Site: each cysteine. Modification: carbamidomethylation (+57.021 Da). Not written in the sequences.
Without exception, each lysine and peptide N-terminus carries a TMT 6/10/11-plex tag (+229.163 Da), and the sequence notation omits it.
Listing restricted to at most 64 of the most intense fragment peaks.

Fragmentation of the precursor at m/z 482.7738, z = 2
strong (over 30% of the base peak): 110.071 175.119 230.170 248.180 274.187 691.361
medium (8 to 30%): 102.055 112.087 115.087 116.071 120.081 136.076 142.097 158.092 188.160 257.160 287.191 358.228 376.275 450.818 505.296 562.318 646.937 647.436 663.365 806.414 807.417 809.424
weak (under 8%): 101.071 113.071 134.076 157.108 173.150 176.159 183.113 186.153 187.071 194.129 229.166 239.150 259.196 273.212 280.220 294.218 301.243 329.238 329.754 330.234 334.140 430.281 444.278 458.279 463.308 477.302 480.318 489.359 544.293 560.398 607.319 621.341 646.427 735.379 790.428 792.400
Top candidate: GAFGEVR (98%)
Molecular formula: C40[13C]4H70N11[15N]O12; Theoretical neutral mass: 963.5341 Da; Error: -1.1 ppm; Intensity explained: 56%; Backbone bonds with an ion: 6 of 6; Observed mass: 963.533 Da; Stretches of unproven order: none
Marked peaks:
  102.055 imm E
  112.087 imm R-NH3
  120.081 imm F
  157.108 y1-H2O+
  158.092 y1-NH3+
  175.119 y1+
  187.071 internal GE
  230.170 whole tag
  257.160 y2-NH3+
  259.196 a1+
  274.187 y2+
  287.191 b1+
  330.234 a2+
  334.140 internal FGE
  358.228 b2+
  477.302 a3+
  505.296 b3+
  562.318 b4+
  607.319 y5+
  663.365 a5+
  691.361 b5+
  790.428 b6+

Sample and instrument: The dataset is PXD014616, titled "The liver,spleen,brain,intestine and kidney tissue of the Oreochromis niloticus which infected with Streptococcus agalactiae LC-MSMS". Taxon: Oreochromis niloticus niloticus. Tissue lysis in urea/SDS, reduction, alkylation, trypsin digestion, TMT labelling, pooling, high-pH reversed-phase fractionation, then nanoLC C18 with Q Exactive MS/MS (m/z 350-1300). Sample details: fraction: 10. The protein sample was treated with trypsin for digestion. Spectra from Q Exactive, fragmentation method HCD.